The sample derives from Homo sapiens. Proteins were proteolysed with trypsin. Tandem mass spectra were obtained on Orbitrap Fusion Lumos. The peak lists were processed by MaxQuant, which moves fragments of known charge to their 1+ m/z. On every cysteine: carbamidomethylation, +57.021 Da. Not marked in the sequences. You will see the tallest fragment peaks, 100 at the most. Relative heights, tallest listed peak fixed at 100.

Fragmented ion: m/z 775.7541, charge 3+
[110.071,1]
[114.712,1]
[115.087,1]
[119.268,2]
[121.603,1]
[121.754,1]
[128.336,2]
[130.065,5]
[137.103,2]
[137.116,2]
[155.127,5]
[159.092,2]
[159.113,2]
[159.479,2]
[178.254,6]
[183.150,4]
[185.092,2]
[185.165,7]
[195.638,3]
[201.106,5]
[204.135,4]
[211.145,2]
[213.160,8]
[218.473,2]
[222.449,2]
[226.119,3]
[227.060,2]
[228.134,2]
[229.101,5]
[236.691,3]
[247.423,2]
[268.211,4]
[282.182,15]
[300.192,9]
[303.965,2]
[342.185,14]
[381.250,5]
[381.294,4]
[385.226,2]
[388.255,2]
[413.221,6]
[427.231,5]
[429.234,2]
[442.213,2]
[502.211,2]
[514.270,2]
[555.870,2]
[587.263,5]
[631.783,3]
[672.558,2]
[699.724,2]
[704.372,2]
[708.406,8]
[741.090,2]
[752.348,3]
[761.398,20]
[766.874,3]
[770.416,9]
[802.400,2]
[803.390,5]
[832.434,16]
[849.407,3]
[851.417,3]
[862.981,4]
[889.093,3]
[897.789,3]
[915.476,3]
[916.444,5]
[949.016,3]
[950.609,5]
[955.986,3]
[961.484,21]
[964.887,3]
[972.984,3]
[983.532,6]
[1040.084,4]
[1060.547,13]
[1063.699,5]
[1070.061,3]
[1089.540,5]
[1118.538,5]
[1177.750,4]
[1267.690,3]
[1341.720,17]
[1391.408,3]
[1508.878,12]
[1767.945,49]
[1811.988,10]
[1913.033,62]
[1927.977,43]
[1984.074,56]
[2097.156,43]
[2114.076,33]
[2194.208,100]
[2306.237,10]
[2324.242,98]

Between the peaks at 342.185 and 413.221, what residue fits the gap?
The gap equals 71.036 and corresponds to alanine (A), which has a residue mass of 71.037.

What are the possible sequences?
MPLATSTDHGHNLQTVQLLIK[+8.0142]
Conf.: 0.99

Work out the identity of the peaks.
{"110.07": "immonium H", "137.12": "y1-H2O", "155.13": "y1", "183.15": "internal-PL-CO", "201.11": "a2", "211.15": "internal-PL", "228.13": "internal-NL", "229.10": "b2", "268.21": "y2", "282.18": "internal-PLA", "342.19": "b3", "381.29": "y3", "385.23": "a4", "413.22": "b4", "514.27": "b5", "631.78": "b12(2+)", "699.72": "y19(3+)", "752.35": "b14(2+)", "862.98": "y15(2+)", "916.44": "b17(2+)", "950.61": "y8", "972.98": "b18(2+)", "983.53": "y18-H2O(2+)", "1040.08": "y19-H2O(2+)", "1063.70": "y9", "1177.75": "y10", "1508.88": "y13", "1811.99": "y16", "1913.03": "y17", "1984.07": "y18", "2097.16": "y19", "2194.21": "y20"}